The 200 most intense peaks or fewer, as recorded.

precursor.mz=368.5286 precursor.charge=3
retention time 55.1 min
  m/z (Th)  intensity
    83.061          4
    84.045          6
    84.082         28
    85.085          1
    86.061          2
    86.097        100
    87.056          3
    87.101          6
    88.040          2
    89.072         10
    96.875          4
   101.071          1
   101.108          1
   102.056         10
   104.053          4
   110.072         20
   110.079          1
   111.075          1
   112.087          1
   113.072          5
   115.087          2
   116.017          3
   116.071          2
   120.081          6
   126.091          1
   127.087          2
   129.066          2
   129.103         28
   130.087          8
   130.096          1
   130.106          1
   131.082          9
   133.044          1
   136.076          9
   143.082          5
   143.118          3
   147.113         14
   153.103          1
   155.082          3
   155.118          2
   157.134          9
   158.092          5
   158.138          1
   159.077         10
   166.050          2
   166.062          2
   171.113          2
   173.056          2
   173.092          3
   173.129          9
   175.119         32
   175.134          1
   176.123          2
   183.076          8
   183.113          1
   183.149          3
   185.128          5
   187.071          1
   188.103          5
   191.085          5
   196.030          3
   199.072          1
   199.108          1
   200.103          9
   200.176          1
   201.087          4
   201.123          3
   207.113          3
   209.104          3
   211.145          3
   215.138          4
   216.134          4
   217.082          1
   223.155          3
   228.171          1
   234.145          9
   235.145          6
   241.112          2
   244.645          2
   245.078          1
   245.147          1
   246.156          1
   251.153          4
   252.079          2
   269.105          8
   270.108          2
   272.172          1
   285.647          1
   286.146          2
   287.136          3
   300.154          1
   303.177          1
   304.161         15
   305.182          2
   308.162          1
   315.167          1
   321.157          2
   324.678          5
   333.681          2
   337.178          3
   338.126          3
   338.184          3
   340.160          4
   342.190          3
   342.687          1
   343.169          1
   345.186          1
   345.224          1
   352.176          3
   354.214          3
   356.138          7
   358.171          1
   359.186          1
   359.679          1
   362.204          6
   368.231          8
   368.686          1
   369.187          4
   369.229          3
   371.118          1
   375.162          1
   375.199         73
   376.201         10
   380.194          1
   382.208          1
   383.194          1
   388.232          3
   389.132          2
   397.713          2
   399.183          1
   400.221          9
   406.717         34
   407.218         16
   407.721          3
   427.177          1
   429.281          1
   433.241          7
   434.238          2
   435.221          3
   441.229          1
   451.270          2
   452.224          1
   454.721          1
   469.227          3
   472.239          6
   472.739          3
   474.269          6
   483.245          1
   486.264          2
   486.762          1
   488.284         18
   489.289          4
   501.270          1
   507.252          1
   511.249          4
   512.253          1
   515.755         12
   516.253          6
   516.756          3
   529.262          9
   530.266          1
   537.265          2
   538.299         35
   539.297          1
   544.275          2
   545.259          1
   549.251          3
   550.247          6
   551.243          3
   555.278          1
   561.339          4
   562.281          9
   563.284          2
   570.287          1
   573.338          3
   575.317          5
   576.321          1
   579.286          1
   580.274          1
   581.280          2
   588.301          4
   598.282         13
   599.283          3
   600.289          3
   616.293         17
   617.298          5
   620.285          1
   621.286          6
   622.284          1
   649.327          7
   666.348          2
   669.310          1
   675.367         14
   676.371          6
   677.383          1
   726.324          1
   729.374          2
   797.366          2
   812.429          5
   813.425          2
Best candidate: KVGDESLAER
Certainty: very high
Other contenders: none found
Chemical formula: C45H78N14O18
Share of listed intensity explained: 40%
Cleavages seen: 7 of 9
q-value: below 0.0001
Observed mass: 1102.564 Da
Order taken from the database: K1-V2, G3-D4
Matched peaks:
mz,ion
175.119,y1
304.161,y2
375.199,y3
188.103,y3++
488.284,y4
244.645,y4++
575.317,y5
228.171,b2
400.221,b4
529.262,b5
616.293,b6
729.374,b7
158.092,y1-NH3
287.136,y2-NH3
358.171,y3-NH3
211.145,b2-NH3
382.208,b4-H2O
383.194,b4-NH3
511.249,b5-H2O
598.282,b6-H2O
101.108,a1
200.176,a2
501.270,a5
588.301,a6
389.132,internal-GDES
84.045,imm. E-H2O
84.082,imm. K-NH3
86.097,imm. L/I
88.040,imm. D
102.056,imm. E
112.087,imm. R-NH3
85.085,imm. K-NH3 iso1
87.101,imm. L/I iso1
176.123,y1 iso1
245.147,y4++ iso1
376.201,y3 iso1
489.289,y4 iso1
512.253,b5-H2O iso1
530.266,b5 iso1
576.321,y5 iso1
599.283,b6-H2O iso1
600.289,b6-H2O iso2
617.298,b6 iso1
Likely also present: ASMHLEAGASK (3+), giving y1 147.113, b2 159.077, y2 234.145, y3 305.182, y4 362.204, b4 427.177, y5 433.241, y6 562.281, y7 675.367, b8 797.366, y8 812.429

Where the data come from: Experimental condition: organism: Synechococcus; treatment: cyanophage infection. Proteolysis: trypsin. Spectra from Q Exactive, fragmentation method HCD.